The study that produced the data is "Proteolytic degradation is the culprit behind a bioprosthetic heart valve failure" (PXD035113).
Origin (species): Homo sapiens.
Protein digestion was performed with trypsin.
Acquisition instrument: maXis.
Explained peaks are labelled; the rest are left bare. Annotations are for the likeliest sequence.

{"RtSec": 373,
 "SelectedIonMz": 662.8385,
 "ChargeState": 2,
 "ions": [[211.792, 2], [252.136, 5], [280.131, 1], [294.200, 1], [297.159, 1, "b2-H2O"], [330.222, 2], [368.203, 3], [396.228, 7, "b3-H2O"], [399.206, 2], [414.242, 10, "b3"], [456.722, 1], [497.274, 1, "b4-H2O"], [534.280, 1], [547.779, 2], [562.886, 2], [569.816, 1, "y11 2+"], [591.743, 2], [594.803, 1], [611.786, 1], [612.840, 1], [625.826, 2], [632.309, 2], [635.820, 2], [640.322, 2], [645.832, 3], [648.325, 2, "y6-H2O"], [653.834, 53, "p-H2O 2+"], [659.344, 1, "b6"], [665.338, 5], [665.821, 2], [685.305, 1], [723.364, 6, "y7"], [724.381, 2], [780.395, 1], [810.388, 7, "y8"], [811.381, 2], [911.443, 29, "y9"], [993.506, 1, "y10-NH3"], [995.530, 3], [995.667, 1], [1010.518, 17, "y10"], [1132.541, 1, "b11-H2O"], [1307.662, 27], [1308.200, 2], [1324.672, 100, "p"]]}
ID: [Carbamidomethyl]-EKVTSGSTTTTR
ID confidence: toss-up
Other candidates: E[Carbamidomethyl]KVTSGSTTTTR (long shot); EK[Carbamidomethyl]VTSGSTTTTR (long shot)
Positional isomers that this scan does not fully resolve.
Species: Homo sapiens